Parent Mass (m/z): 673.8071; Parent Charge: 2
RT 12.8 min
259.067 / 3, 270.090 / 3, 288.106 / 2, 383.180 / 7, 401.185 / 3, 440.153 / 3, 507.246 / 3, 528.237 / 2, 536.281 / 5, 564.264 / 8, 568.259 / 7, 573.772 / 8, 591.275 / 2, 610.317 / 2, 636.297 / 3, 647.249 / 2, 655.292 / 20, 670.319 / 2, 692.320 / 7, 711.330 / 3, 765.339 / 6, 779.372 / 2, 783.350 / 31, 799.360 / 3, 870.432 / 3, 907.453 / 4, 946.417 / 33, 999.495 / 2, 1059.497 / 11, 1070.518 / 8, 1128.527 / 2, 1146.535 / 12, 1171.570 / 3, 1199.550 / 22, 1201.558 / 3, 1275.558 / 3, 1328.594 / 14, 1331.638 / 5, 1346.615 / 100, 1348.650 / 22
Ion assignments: 568.259 = y4 | 655.292 = y5 | 783.350 = y6 | 946.417 = y7 | 1059.497 = y8 | 1146.535 = y9 | 573.772 = y9^2 | 1275.558 = y10 | 564.264 = b5 | 692.320 = b6 | 779.372 = b7 | 907.453 = b8 | 1070.518 = b9 | 1199.550 = b10 | 765.339 = y6-H2O | 383.180 = y6-H2O^2 | 1128.527 = y9-H2O | 591.275 = b10-H2O^2 | 1346.615 = precursor
Call: AESLYQSKYEE
ID confidence: 0.99
Lower-ranked matches: n/a
Modified residues: none; Chemical formula: C59H87N13O23; Calculated monoisotopic mass: 1345.6038 Da; Precursor mass error: -3.1 ppm; Share of listed intensity explained: 77%; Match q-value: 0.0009; Source protein: Keratin, type II cytoskeletal 1 (KRT1, P04264); Organism: Homo sapiens

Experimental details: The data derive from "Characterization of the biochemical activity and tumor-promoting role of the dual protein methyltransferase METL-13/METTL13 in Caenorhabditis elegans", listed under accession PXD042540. organism=Caenorhabditis elegans. Mixed-stage worm extracts; EEF-1A enriched on strong cation exchange spin columns, gel band (~50 kDa) excised, in-gel chymotrypsin or Glu-C digestion, C18 desalting; nanoLC-MS/MS on Q Exactive or timsTOF Pro. The protease used was Glu-C.